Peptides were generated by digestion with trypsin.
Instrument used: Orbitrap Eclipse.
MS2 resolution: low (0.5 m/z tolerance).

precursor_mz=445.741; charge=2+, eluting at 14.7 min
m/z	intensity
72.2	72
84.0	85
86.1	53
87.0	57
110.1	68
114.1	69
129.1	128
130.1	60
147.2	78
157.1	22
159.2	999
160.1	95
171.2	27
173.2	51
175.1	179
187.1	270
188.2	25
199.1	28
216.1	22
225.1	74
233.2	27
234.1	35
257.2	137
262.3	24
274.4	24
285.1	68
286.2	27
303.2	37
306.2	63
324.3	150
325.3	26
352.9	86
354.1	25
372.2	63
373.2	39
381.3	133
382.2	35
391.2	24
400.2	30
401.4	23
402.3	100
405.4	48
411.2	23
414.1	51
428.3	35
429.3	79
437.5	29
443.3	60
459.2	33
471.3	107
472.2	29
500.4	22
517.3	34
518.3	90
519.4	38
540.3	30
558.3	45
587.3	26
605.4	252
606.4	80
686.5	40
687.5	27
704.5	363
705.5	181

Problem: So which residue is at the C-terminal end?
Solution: Lysine (K).

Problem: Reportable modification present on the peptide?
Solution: No, none to report.

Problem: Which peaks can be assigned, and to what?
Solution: 147.2 -> y1, 234.1 -> y2, 381.3 -> y3, 518.3 -> y4, 605.4 -> y5, 704.5 -> y6, 352.9 -> y6(2+), 402.3 -> y7(2+), 187.1 -> b2, 129.1 -> y1-H2O, 216.1 -> y2-H2O, 587.3 -> y5-H2O, 686.5 -> y6-H2O, 159.2 -> a2, 72.2 -> immonium V, 110.1 -> immonium H, 382.2 -> y3+i, 519.4 -> y4+i, 606.4 -> y5+i, 705.5 -> y6+i

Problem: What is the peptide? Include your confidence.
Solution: SVVSHFSK
Probability: 99%
Not ruled out: -

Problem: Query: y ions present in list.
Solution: y1, y2, y3, y4, y5, y6 and y7.

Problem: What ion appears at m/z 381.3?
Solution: m/z 381.3 is y3: the last 3 residues (FSK), charge 1+.

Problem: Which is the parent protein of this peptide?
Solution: Uncharacterized protein (TGME49_209700, S8FET7), residues 196 to 203.

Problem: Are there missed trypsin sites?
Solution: Zero missed sites.